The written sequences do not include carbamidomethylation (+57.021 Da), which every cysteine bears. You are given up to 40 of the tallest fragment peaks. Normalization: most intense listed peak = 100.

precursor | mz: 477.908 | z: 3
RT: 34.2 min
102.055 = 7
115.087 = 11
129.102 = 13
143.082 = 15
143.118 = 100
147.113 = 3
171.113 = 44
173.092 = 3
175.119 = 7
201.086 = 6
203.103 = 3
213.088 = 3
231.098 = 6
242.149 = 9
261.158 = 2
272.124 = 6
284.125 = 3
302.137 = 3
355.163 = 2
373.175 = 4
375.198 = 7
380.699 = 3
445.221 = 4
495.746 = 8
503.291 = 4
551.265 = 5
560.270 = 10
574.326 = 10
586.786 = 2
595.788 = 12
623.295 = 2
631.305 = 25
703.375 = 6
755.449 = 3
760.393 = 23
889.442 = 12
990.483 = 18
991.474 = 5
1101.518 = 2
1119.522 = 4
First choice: AVAAETEGEAKAER 0.99
Modifications: none
Molecular formula: C58H98N18O24
Explained intensity: 92%
Backbone bonds with an ion: 11 of 13
Source protein: Pseudouridine synthase (RL0892, Q1MKW5)
Location: 40-53
Species: Rhizobium johnstonii
Neutral mass: 1430.702 Da
Ion assignments:
m/z 102.055: immonium E
m/z 115.087: int AA-28
m/z 143.082: int AA
m/z 143.118: a2
m/z 171.113: b2
m/z 173.092: int AE-28
m/z 175.119: y1
m/z 201.086: int AE
m/z 203.103: int ET-28
m/z 213.088: int ET-18
m/z 231.098: int ET
m/z 242.149: b3
m/z 272.124: int AAE
m/z 284.125: int AET-18
m/z 302.137: int AET
m/z 375.198: y3
m/z 380.699: y7^2
m/z 445.221: y8^2
m/z 495.746: y9^2
m/z 503.291: y4
m/z 551.265: y10-18^2
m/z 560.270: y10^2
m/z 574.326: y5
m/z 586.786: y11-18^2
m/z 595.788: y11^2
m/z 631.305: y12^2
m/z 703.375: y6
m/z 760.393: y7
m/z 889.442: y8
m/z 990.483: y9
m/z 1101.518: y10-18
m/z 1119.522: y10

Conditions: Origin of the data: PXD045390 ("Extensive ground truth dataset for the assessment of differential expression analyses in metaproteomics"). Protein cleavage by trypsin. Measured on Orbitrap Exploris 480 (HCD).